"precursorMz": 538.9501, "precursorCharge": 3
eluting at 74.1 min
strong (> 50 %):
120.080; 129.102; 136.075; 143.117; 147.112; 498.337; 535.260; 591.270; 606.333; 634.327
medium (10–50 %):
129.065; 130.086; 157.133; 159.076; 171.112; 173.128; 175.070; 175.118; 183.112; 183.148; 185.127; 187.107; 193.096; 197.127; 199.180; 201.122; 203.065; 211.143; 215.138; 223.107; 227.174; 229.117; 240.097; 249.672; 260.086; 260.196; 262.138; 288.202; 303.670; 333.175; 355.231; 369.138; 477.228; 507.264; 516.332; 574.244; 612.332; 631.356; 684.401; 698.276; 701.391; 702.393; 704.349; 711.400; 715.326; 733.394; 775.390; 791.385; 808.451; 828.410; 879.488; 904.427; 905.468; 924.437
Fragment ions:
- 129.102: y1-H2O
- 130.086: y1-NH3
- 147.112: y1
- 199.180: a2
- 227.174: b2
- 262.138: y2
- 333.175: y3
- 355.231: b3
- 477.228: y5
- 574.244: y6-NH3
- 591.270: y6
- 612.332: b5
- 704.349: y7
- 711.400: b6
- 775.390: y8
- 904.427: y9
Match: LLQQEVEAINGSADK
Conf.: very strong, 99%
Not ruled out: none in contention
Precursor error: +1.5 ppm
Backbone bonds with an ion: 11 of 14
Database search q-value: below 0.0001
Observed mass: 1613.828 Da

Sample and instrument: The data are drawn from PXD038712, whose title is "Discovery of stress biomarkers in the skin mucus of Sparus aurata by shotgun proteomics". Species: Sparus aurata. Sample conditions: material: skin mucus; treatment: hypoxia. Proteolysis: trypsin. Recorded on Q Exactive.